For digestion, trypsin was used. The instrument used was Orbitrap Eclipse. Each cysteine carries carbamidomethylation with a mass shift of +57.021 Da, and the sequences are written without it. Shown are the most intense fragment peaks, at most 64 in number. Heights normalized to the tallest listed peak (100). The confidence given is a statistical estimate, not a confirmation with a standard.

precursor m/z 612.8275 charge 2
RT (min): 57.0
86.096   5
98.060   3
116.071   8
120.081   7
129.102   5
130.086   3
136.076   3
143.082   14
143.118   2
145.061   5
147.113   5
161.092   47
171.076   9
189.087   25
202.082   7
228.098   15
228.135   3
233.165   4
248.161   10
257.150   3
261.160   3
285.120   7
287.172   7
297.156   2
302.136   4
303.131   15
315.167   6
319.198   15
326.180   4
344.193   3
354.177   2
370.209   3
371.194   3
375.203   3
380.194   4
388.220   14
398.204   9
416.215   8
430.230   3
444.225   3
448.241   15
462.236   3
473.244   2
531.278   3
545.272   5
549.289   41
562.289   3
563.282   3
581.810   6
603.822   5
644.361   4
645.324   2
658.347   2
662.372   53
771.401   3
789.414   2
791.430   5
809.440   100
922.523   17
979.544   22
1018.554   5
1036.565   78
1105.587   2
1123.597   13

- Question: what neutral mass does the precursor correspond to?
  Multiplying (m/z − 1.00728) by 2 gives a neutral mass of 1223.640 Da.

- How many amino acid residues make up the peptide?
  A total of 12 residues.

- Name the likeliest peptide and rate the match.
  {"TSGGLFLTEATK": "very high"}

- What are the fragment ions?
  809.440: y7, 1036.565: y10, 662.372: y6, 161.092: a2, 549.289: y5, 189.087: b2, 979.544: y9, 922.523: y8, 448.241: y4, 303.131: b4, 228.098: b3-H2O, 319.198: y3, 388.220: a5, 1123.597: y11, 248.161: y2, 398.204: b5-H2O, 171.076: b2-H2O, 416.215: b5, 285.120: b4-H2O, 120.081: imm F, 202.082: int SGG, 315.167: int SGGL, 147.113: y1, 129.102: y1-H2O, 791.430: y7-H2O, 1018.554: y10-H2O, 603.822: parent-H2O 2+, 545.272: b6-H2O, 86.096: imm L/I, 145.061: int SG, 644.361: y6-H2O, 233.165: int LF-CO, 302.136: int TEA, 430.230: y4-H2O, 375.203: int GGLF, 261.160: int LF, 228.135: int GGL, 531.278: y5-H2O, 130.086: y1-NH3, 563.282: b6, 1105.587: y11-H2O

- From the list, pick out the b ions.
  b2, b4, b5 and b6.

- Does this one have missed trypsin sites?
  Missed cleavages: none.